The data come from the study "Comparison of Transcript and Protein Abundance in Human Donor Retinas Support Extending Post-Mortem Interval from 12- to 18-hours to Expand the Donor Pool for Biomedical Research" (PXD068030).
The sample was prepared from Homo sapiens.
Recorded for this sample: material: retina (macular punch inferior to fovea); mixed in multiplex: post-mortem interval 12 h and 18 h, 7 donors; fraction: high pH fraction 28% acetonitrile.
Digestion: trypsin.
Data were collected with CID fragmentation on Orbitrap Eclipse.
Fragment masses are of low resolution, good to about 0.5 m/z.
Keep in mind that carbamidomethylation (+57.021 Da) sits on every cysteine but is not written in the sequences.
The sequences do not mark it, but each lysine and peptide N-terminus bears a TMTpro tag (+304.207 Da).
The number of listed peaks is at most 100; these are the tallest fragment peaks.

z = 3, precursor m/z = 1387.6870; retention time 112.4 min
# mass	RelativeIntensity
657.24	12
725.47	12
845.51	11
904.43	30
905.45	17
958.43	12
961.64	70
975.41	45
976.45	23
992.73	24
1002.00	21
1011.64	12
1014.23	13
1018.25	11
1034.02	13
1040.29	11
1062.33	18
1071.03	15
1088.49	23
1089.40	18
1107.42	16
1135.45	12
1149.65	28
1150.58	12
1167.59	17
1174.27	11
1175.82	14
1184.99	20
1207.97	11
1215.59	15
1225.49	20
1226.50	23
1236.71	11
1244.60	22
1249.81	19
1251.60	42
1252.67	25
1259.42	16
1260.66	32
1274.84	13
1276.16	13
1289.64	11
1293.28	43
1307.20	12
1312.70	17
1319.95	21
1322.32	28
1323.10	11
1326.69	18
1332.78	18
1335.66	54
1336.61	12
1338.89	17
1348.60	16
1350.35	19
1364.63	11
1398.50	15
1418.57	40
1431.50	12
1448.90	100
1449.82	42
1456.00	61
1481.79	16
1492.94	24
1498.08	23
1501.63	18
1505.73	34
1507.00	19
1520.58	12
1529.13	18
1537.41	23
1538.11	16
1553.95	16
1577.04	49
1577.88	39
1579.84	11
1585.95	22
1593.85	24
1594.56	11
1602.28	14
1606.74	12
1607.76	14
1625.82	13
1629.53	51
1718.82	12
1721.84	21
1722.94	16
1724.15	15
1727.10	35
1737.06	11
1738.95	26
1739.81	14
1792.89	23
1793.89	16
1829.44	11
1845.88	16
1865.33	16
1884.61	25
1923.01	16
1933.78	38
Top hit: QALVEFEDVLGACNAVNYAADNQIYIAGHPAFVNY [almost certain, 99%]
Modified residues: only the fixed ones | Monoisotopic mass: 4160.0274 Da | Precursor mass error: +2.8 ppm | Explained intensity: 54% | Bond coverage: 24 of 34 | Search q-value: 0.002 | Source protein: Heterogeneous nuclear ribonucleoprotein L (HNRNPL, P14866) | Protein positions: 139-173 | Species: Homo sapiens | Precursor neutral mass: 4160.039 Da | Cleavage: one end was not made by the enzyme
Identified fragments: 845.51 -> b5+; 904.43 -> y8+; 905.45 -> y8+ 13C; 958.43 -> y9-NH3+; 961.64 -> b15++; 975.41 -> y9+; 976.45 -> y9+ 13C; 992.73 -> b6+; 1014.23 -> y18++; 1071.03 -> y19++; 1088.49 -> y10+; 1089.40 -> y10+ 13C; 1149.65 -> b18++; 1184.99 -> b19++; 1236.71 -> b8+; 1251.60 -> y11+; 1252.67 -> y11+ 13C; 1293.28 -> y23++; 1335.66 -> b9+; 1336.61 -> b9+ 13C; 1364.63 -> y12+; 1448.90 -> b10+; 1449.82 -> b10+ 13C; 1456.00 -> b24++; 1492.94 -> y13+; 1505.73 -> b11+; 1520.58 -> y28++; 1537.41 -> b25++; 1577.04 -> b12+; 1577.88 -> b12+ 13C; 1593.85 -> b26++; 1606.74 -> y14+; 1607.76 -> y14+ 13C; 1629.53 -> b27++; 1718.82 -> b13-H2O+; 1721.84 -> y15+; 1722.94 -> y15+ 13C; 1737.06 -> b13+; 1792.89 -> y16+; 1793.89 -> y16+ 13C; 1829.44 -> y33++; 1933.78 -> b33++